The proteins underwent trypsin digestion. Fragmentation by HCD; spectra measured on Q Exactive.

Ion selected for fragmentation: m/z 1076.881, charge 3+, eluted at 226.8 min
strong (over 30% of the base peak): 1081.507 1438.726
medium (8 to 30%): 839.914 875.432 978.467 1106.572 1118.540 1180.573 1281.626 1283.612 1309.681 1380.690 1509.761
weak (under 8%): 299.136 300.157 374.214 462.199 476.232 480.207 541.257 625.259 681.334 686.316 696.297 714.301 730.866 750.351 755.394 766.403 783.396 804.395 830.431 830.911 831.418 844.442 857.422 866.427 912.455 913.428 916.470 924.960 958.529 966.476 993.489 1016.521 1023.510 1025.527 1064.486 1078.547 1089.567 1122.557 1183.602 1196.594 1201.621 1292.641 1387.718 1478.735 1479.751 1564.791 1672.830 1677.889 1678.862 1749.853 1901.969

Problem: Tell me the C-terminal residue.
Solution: Arginine (R)

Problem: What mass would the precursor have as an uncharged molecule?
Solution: 3227.621 Da, which is the difference m/z − 1.00728 multiplied by 3.

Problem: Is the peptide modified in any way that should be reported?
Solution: No modifications to list.

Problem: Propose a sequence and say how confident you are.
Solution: KLVDDASTYLGESVEAAVVTVPAYFNDAQR
Confidence in the match: near certain
Competing matches: nothing close

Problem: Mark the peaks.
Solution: 1081.507 (y9), 1281.626 (y11), 1380.690 (y12), 1180.573 (y10), 839.914 (b16^2), 875.432 (b17^2), 1106.572 (b10), 804.395 (b15^2), 541.257 (y9^2), 1479.751 (y13), 866.427 (b17-H2O^2), 1016.521 (b20-NH3^2), 1292.641 (b12), 831.418 (b16-H2O^2 iso1), 913.428 (y7), 993.489 (b9), 300.157 (internal LGE), 924.960 (b18^2), 730.866 (b14-H2O^2), 830.911 (b16-H2O^2), 374.214 (y3), 830.431 (b8), 750.351 (y6), 681.334 (b13-H2O^2), 1749.853 (b17), 1064.486 (y9-NH3), 916.470 (y17-H2O^2), 1478.735 (b14)

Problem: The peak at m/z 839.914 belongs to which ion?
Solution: Peak at m/z 839.914, assigned b16^2: the first 16 residues (KLVDDASTYLGESVEA), charge 2+.

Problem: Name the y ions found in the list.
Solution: y3, y6, y7, y9, y10, y11, y12 and y13.